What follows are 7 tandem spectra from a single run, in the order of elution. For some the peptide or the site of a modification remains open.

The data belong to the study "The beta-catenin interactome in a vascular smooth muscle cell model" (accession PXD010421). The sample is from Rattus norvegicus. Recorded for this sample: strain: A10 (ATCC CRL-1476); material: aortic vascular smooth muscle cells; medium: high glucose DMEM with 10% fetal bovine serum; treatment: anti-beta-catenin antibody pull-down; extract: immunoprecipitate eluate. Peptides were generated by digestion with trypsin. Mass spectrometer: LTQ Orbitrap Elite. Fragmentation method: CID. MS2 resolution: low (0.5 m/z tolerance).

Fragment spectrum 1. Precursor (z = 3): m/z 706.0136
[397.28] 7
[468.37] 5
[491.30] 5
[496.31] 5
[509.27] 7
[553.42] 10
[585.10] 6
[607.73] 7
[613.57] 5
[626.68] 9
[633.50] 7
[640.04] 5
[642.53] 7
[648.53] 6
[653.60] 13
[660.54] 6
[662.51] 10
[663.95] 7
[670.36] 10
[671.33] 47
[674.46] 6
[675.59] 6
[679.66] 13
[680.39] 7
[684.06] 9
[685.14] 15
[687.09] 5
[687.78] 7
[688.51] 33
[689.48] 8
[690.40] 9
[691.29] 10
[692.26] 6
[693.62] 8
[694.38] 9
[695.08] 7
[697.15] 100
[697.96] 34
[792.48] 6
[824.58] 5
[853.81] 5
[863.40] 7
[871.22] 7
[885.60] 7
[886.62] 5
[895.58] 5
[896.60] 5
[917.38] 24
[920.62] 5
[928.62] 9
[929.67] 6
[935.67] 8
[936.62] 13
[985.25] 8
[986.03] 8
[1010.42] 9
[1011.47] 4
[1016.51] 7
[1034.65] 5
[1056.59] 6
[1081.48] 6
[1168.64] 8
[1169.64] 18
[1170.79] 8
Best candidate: DKHSPELQVAFADC[Carbamidomethyl]AADIK at M+1
Confidence: firm
Calculated mass: 2114.0103 Da | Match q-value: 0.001 | Species: Rattus norvegicus
Peak annotations:
[397.28] 7 <none>
[468.37] 5 <none>
[491.30] 5 <none>
[496.31] 5 <none>
[509.27] 7 <none>
[553.42] 10 <b10^2>
[585.10] 6 <none>
[607.73] 7 <none>
[613.57] 5 <none>
[626.68] 9 <b11^2>
[633.50] 7 <none>
[640.04] 5 <none>
[642.53] 7 <none>
[648.53] 6 <none>
[653.60] 13 <b12-18^2>
[660.54] 6 <none>
[662.51] 10 <b12^2>
[663.95] 7 <none>
[670.36] 10 <none>
[671.33] 47 <none>
[674.46] 6 <none>
[675.59] 6 <none>
[679.66] 13 <none>
[680.39] 7 <none>
[684.06] 9 <none>
[685.14] 15 <none>
[687.09] 5 <none>
[687.78] 7 <none>
[688.51] 33 <none>
[689.48] 8 <none>
[690.40] 9 <none>
[691.29] 10 <none>
[692.26] 6 <none>
[693.62] 8 <none>
[694.38] 9 <b6>
[695.08] 7 <none>
[697.15] 100 <none>
[697.96] 34 <none>
[792.48] 6 <y7>
[824.58] 5 <y15^2>
[853.81] 5 <none>
[863.40] 7 <y8>
[871.22] 7 <none>
[885.60] 7 <none>
[886.62] 5 <none>
[895.58] 5 <none>
[896.60] 5 <none>
[917.38] 24 <b8-18>
[920.62] 5 <none>
[928.62] 9 <b17^2>
[929.67] 6 <none>
[935.67] 8 <b8>
[936.62] 13 <y17^2>
[985.25] 8 <b18^2>
[986.03] 8 <none>
[1010.42] 9 <y9>
[1011.47] 4 <y9+i>
[1016.51] 7 <none>
[1034.65] 5 <b9>
[1056.59] 6 <none>
[1081.48] 6 <y10>
[1168.64] 8 <none>
[1169.64] 18 <none>
[1170.79] 8 <none>

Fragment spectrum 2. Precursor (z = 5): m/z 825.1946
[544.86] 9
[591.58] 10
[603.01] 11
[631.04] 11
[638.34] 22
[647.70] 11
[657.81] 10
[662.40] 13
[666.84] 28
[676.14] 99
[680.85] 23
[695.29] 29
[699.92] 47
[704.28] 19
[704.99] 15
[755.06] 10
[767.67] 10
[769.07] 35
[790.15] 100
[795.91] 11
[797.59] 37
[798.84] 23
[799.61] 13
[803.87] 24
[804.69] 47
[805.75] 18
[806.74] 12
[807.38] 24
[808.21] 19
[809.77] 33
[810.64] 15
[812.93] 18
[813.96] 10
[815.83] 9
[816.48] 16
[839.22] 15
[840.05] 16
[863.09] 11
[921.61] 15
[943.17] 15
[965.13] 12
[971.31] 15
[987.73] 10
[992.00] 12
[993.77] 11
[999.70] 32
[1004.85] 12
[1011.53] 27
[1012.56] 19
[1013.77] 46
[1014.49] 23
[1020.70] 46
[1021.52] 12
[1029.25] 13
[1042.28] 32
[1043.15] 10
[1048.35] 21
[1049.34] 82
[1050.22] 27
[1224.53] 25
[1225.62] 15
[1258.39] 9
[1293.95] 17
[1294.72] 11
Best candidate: not identified

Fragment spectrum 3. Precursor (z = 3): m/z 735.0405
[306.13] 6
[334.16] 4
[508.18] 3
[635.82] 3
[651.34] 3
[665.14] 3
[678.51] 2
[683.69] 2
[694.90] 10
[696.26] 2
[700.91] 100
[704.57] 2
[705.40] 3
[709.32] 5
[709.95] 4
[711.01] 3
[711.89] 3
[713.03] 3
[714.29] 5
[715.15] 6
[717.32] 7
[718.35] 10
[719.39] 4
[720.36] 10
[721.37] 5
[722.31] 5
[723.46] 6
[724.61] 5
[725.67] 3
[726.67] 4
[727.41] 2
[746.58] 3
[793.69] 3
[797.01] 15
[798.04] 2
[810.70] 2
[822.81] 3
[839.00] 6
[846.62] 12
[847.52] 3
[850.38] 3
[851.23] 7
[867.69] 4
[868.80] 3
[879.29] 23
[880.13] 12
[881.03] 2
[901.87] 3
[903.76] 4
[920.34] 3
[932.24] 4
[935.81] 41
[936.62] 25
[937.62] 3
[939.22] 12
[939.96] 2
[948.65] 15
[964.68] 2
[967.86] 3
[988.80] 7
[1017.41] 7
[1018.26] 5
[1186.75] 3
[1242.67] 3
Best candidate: [Carbamidomethyl]-LYIGNLSDHAGPADLESVFK
Confidence: speculative
Peak annotations:
[306.13] 6 <a2>
[334.16] 4 <b2>
[508.18] 3 <none>
[635.82] 3 <y12^2>
[651.34] 3 <none>
[665.14] 3 <none>
[678.51] 2 <none>
[683.69] 2 <none>
[694.90] 10 <none>
[696.26] 2 <none>
[700.91] 100 <none>
[704.57] 2 <none>
[705.40] 3 <y6-17>
[709.32] 5 <none>
[709.95] 4 <none>
[711.01] 3 <none>
[711.89] 3 <none>
[713.03] 3 <none>
[714.29] 5 <none>
[715.15] 6 <none>
[717.32] 7 <none>
[718.35] 10 <none>
[719.39] 4 <none>
[720.36] 10 <none>
[721.37] 5 <none>
[722.31] 5 <none>
[723.46] 6 <none>
[724.61] 5 <none>
[725.67] 3 <none>
[726.67] 4 <none>
[727.41] 2 <none>
[746.58] 3 <none>
[793.69] 3 <none>
[797.01] 15 <none>
[798.04] 2 <none>
[810.70] 2 <none>
[822.81] 3 <none>
[839.00] 6 <none>
[846.62] 12 <none>
[847.52] 3 <none>
[850.38] 3 <y16^2>
[851.23] 7 <none>
[867.69] 4 <none>
[868.80] 3 <none>
[879.29] 23 <y17^2>
[880.13] 12 <none>
[881.03] 2 <none>
[901.87] 3 <none>
[903.76] 4 <none>
[920.34] 3 <none>
[932.24] 4 <none>
[935.81] 41 <y18^2>
[936.62] 25 <none>
[937.62] 3 <none>
[939.22] 12 <none>
[939.96] 2 <none>
[948.65] 15 <none>
[964.68] 2 <none>
[967.86] 3 <none>
[988.80] 7 <none>
[1017.41] 7 <none>
[1018.26] 5 <none>
[1186.75] 3 <none>
[1242.67] 3 <none>

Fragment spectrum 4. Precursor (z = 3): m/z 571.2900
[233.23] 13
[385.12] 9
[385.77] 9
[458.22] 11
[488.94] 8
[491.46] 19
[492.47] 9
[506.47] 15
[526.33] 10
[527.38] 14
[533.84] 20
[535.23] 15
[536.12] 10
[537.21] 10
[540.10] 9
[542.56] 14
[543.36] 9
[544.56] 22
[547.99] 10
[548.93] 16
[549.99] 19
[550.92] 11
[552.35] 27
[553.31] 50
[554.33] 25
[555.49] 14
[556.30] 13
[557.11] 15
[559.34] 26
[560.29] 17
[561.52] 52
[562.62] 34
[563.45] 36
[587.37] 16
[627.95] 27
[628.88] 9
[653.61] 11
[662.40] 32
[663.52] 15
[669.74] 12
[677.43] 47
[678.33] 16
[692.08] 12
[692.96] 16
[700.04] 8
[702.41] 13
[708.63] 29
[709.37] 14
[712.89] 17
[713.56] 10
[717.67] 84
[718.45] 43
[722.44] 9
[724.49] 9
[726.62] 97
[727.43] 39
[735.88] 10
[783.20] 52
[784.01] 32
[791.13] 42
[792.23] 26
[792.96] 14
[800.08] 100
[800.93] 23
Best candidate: IFQNLDGALDEVVLK + a calcium ion in place of two protons (+37.947 Da) (site open)
Confidence: good
Species: Rattus norvegicus
Peak annotations:
[233.23] 13 <a2>
[385.12] 9 <none>
[385.77] 9 <none>
[458.22] 11 <y4>
[488.94] 8 <none>
[491.46] 19 <none>
[492.47] 9 <none>
[506.47] 15 <none>
[526.33] 10 <none>
[527.38] 14 <none>
[533.84] 20 <none>
[535.23] 15 <none>
[536.12] 10 <none>
[537.21] 10 <none>
[540.10] 9 <none>
[542.56] 14 <none>
[543.36] 9 <none>
[544.56] 22 <none>
[547.99] 10 <none>
[548.93] 16 <y10^2>
[549.99] 19 <none>
[550.92] 11 <none>
[552.35] 27 <none>
[553.31] 50 <none>
[554.33] 25 <none>
[555.49] 14 <none>
[556.30] 13 <none>
[557.11] 15 <none>
[559.34] 26 <none>
[560.29] 17 <none>
[561.52] 52 <none>
[562.62] 34 <none>
[563.45] 36 <b10^2>
[587.37] 16 <y5>
[627.95] 27 <b11^2>
[628.88] 9 <none>
[653.61] 11 <none>
[662.40] 32 <y12^2>
[663.52] 15 <none>
[669.74] 12 <none>
[677.43] 47 <b12^2>
[678.33] 16 <none>
[692.08] 12 <none>
[692.96] 16 <none>
[700.04] 8 <none>
[702.41] 13 <y6>
[708.63] 29 <none>
[709.37] 14 <none>
[712.89] 17 <none>
[713.56] 10 <none>
[717.67] 84 <none>
[718.45] 43 <none>
[722.44] 9 <none>
[724.49] 9 <none>
[726.62] 97 <y13^2>
[727.43] 39 <none>
[735.88] 10 <none>
[783.20] 52 <b14^2>
[784.01] 32 <none>
[791.13] 42 <none>
[792.23] 26 <none>
[792.96] 14 <none>
[800.08] 100 <y14^2>
[800.93] 23 <none>

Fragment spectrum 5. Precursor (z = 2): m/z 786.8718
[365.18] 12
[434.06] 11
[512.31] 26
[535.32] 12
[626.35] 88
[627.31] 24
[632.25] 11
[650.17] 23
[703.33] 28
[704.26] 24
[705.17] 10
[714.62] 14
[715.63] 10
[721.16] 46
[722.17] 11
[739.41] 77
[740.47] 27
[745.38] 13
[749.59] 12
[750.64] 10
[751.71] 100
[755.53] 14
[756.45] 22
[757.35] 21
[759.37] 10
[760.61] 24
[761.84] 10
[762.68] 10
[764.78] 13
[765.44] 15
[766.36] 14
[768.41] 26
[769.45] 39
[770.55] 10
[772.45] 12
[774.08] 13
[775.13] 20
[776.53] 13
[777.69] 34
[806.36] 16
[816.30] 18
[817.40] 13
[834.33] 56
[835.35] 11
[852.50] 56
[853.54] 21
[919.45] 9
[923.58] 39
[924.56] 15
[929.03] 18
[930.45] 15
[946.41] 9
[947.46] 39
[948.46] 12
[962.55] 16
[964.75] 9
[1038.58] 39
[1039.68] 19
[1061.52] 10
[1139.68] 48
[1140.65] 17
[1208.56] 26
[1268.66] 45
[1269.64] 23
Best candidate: [Carbamidomethyl]-SC[Carbamidomethyl]ETDALINFFAK
Confidence: fair
Peak annotations:
[365.18] 12 <y3>
[434.06] 11 <b3>
[512.31] 26 <y4>
[535.32] 12 <b4>
[626.35] 88 <y5>
[627.31] 24 <y5+i>
[632.25] 11 <b5-18>
[650.17] 23 <b5>
[703.33] 28 <b6-18>
[704.26] 24 <none>
[705.17] 10 <none>
[714.62] 14 <none>
[715.63] 10 <none>
[721.16] 46 <b6>
[722.17] 11 <b6+i>
[739.41] 77 <y6>
[740.47] 27 <y6+i>
[745.38] 13 <none>
[749.59] 12 <none>
[750.64] 10 <none>
[751.71] 100 <none>
[755.53] 14 <none>
[756.45] 22 <none>
[757.35] 21 <none>
[759.37] 10 <none>
[760.61] 24 <none>
[761.84] 10 <none>
[762.68] 10 <none>
[764.78] 13 <none>
[765.44] 15 <none>
[766.36] 14 <none>
[768.41] 26 <none>
[769.45] 39 <none>
[770.55] 10 <none>
[772.45] 12 <none>
[774.08] 13 <none>
[775.13] 20 <none>
[776.53] 13 <none>
[777.69] 34 <precursor-18^2>
[806.36] 16 <a7>
[816.30] 18 <b7-18>
[817.40] 13 <none>
[834.33] 56 <b7>
[835.35] 11 <b7+i>
[852.50] 56 <y7>
[853.54] 21 <y7+i>
[919.45] 9 <a8>
[923.58] 39 <y8>
[924.56] 15 <y8+i>
[929.03] 18 <none>
[930.45] 15 <none>
[946.41] 9 <none>
[947.46] 39 <b8>
[948.46] 12 <b8+i>
[962.55] 16 <none>
[964.75] 9 <none>
[1038.58] 39 <y9>
[1039.68] 19 <y9+i>
[1061.52] 10 <b9>
[1139.68] 48 <y10>
[1140.65] 17 <y10+i>
[1208.56] 26 <b10>
[1268.66] 45 <y11>
[1269.64] 23 <y11+i>

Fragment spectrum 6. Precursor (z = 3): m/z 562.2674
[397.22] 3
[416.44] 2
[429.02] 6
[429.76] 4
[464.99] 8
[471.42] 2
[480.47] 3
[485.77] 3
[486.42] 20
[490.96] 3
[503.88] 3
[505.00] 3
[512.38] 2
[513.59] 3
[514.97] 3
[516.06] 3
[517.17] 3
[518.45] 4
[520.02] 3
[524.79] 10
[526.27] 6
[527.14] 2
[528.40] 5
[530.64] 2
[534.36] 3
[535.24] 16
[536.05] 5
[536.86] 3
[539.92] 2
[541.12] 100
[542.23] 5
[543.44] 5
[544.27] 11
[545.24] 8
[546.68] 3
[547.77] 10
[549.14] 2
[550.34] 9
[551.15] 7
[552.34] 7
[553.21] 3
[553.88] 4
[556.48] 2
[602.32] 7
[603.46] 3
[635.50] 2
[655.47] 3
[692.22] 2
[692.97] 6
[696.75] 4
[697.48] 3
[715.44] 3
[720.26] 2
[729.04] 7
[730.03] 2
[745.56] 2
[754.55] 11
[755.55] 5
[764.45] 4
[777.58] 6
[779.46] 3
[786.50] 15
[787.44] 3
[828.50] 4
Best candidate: IDM[Oxidation]NLTDLLGELQR with a calcium ion in place of two protons (+37.947 Da) (unlocalised)
Confidence: good
Peak annotations:
[397.22] 3 <none>
[416.44] 2 <none>
[429.02] 6 <none>
[429.76] 4 <none>
[464.99] 8 <none>
[471.42] 2 <none>
[480.47] 3 <none>
[485.77] 3 <none>
[486.42] 20 <none>
[490.96] 3 <none>
[503.88] 3 <none>
[505.00] 3 <none>
[512.38] 2 <none>
[513.59] 3 <none>
[514.97] 3 <none>
[516.06] 3 <none>
[517.17] 3 <none>
[518.45] 4 <none>
[520.02] 3 <none>
[524.79] 10 <none>
[526.27] 6 <none>
[527.14] 2 <none>
[528.40] 5 <none>
[530.64] 2 <none>
[534.36] 3 <none>
[535.24] 16 <none>
[536.05] 5 <none>
[536.86] 3 <none>
[539.92] 2 <none>
[541.12] 100 <none>
[542.23] 5 <none>
[543.44] 5 <none>
[544.27] 11 <none>
[545.24] 8 <none>
[546.68] 3 <none>
[547.77] 10 <none>
[549.14] 2 <none>
[550.34] 9 <none>
[551.15] 7 <none>
[552.34] 7 <none>
[553.21] 3 <none>
[553.88] 4 <none>
[556.48] 2 <none>
[602.32] 7 <y5>
[603.46] 3 <none>
[635.50] 2 <none>
[655.47] 3 <none>
[692.22] 2 <none>
[692.97] 6 <none>
[696.75] 4 <none>
[697.48] 3 <none>
[715.44] 3 <y6>
[720.26] 2 <none>
[729.04] 7 <none>
[730.03] 2 <none>
[745.56] 2 <none>
[754.55] 11 <none>
[755.55] 5 <none>
[764.45] 4 <none>
[777.58] 6 <none>
[779.46] 3 <none>
[786.50] 15 <y13^2>
[787.44] 3 <none>
[828.50] 4 <y7>

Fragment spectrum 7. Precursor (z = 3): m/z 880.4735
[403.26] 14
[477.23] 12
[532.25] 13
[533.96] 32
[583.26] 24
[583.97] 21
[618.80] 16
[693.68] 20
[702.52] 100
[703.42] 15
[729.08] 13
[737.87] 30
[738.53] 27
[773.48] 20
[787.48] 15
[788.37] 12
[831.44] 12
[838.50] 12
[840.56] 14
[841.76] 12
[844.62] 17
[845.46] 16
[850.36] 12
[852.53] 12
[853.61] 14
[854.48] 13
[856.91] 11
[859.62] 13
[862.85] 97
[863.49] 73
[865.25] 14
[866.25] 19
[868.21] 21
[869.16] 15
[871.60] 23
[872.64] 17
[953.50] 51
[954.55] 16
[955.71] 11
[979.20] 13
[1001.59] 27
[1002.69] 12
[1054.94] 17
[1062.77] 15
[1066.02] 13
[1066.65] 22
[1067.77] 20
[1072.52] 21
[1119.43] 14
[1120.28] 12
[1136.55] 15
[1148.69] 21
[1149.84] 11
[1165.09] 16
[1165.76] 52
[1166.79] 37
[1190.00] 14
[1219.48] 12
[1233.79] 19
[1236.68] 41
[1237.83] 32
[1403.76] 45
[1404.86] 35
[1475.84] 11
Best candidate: [Carbamidomethyl]-INNVIDNLIVAPGTFEVQIEEVR
Confidence: tentative
Next best: INNVID[Carbamidomethyl]NLIVAPGTFEVQIEEVR (speculative)
Same sequence; the site is what is uncertain.
Peak annotations (best match):
[403.26] 14 <y3>
[477.23] 12 <none>
[532.25] 13 <y4>
[533.96] 32 <b9^2>
[583.26] 24 <none>
[583.97] 21 <none>
[618.80] 16 <none>
[693.68] 20 <none>
[702.52] 100 <y12^2>
[703.42] 15 <none>
[729.08] 13 <y13-18^2>
[737.87] 30 <y13^2>
[738.53] 27 <none>
[773.48] 20 <y6>
[787.48] 15 <y14^2>
[788.37] 12 <none>
[831.44] 12 <none>
[838.50] 12 <none>
[840.56] 14 <b7>
[841.76] 12 <none>
[844.62] 17 <none>
[845.46] 16 <none>
[850.36] 12 <none>
[852.53] 12 <none>
[853.61] 14 <none>
[854.48] 13 <none>
[856.91] 11 <none>
[859.62] 13 <none>
[862.85] 97 <none>
[863.49] 73 <none>
[865.25] 14 <none>
[866.25] 19 <none>
[868.21] 21 <none>
[869.16] 15 <none>
[871.60] 23 <none>
[872.64] 17 <none>
[953.50] 51 <b8>
[954.55] 16 <b8+i>
[955.71] 11 <none>
[979.20] 13 <none>
[1001.59] 27 <y8>
[1002.69] 12 <y8+i>
[1054.94] 17 <b19^2>
[1062.77] 15 <y19-18^2>
[1066.02] 13 <none>
[1066.65] 22 <b9>
[1067.77] 20 <none>
[1072.52] 21 <none>
[1119.43] 14 <b20^2>
[1120.28] 12 <none>
[1136.55] 15 <none>
[1148.69] 21 <y9>
[1149.84] 11 <y9+i>
[1165.09] 16 <none>
[1165.76] 52 <b10>
[1166.79] 37 <b10+i>
[1190.00] 14 <none>
[1219.48] 12 <none>
[1233.79] 19 <none>
[1236.68] 41 <b11>
[1237.83] 32 <b11+i>
[1403.76] 45 <y12>
[1404.86] 35 <y12+i>
[1475.84] 11 <none>